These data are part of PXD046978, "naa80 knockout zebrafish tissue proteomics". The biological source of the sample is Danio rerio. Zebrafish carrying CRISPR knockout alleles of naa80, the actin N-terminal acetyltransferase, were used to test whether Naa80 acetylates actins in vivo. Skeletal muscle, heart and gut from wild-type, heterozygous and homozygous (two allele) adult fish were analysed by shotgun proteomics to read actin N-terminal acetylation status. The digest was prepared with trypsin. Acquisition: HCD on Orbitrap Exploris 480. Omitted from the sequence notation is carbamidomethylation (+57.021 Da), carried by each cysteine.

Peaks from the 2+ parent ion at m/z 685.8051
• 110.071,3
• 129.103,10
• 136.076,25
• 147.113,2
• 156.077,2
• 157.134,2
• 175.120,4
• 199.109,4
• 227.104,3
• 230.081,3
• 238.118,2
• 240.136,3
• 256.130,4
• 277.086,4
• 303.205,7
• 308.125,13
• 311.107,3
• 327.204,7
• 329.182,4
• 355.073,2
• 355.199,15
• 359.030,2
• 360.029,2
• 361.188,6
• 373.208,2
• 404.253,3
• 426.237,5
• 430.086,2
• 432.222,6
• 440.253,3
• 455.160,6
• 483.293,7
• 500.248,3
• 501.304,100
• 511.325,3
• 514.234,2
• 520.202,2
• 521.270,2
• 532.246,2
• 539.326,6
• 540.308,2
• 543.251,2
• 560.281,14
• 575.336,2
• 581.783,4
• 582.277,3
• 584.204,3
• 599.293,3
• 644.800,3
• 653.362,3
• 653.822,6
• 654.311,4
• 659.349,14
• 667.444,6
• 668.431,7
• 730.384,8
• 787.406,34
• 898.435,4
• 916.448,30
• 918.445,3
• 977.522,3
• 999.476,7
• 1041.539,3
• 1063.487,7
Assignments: y1+ +R = 175.120 | y3+ +GE = 361.188 | y4+ +A = 432.222 | y5+ +Q = 560.281 | y6+ +V = 659.349 | y7+ +A = 730.384 | y8+ +G = 787.406 | y9+ +E = 916.448 | y10+ +M(ox) = 1063.487 | y10++ = 532.246 | b3+ +SGY = 308.125 | b4+ +M(ox) = 455.160 | b5+ +E = 584.204 | y5-NH3+ = 543.251 | y9-H2O+ = 898.435 | y10-CH4SO++ = 500.248 | b5-CH4SO+ = 520.202 | immonium Y = 136.076
Plausible peptides:
- SGYM(ox)EGAVQAGER, probability 99%
Formula: C55H87N17O22S
Theoretical neutral mass: 1369.5932 Da
Intensity explained: 40%
Backbone bonds with an ion: 9 of 12
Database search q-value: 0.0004
Protein: Amine oxidase [flavin-containing] (mao, Q6NSN2)
Taxon: Danio rerio
Cleavage: one end was not made by the enzyme
Order not fixed by the main ion series: S1-Y3, G11-E12